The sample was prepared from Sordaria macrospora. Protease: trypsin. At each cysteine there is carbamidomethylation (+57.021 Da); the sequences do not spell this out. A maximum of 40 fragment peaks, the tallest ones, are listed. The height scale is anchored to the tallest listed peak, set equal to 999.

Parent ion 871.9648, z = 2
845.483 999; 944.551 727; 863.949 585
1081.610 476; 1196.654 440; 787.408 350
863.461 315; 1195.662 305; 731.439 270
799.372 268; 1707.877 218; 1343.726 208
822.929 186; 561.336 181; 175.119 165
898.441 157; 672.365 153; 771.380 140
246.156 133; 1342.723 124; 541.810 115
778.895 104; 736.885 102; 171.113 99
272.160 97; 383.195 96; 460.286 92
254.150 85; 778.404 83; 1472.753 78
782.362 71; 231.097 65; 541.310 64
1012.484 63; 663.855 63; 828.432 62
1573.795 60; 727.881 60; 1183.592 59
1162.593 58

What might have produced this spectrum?
1) VATEFNHVNGLTTIAR (prob. 0.99)

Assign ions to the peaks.
845.483 y8, 944.551 y9, 1081.610 y10, 1195.662 y11, 731.439 y7, 799.372 b7, 561.336 y5, 175.119 y1, 898.441 b8, 771.380 a7, 246.156 y2, 1342.723 y12, 171.113 b2, 272.160 b3, 383.195 b4-H2O, 460.286 y4, 254.150 b3-H2O, 231.097 TE internal, 541.310 y10++, 1012.484 b9

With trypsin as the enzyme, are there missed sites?
Zero missed sites.

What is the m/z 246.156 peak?
Peak at m/z 246.156, assigned y2: the last 2 residues (AR), charge 1+.

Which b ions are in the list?
b2, b3, b7, b8 and b9.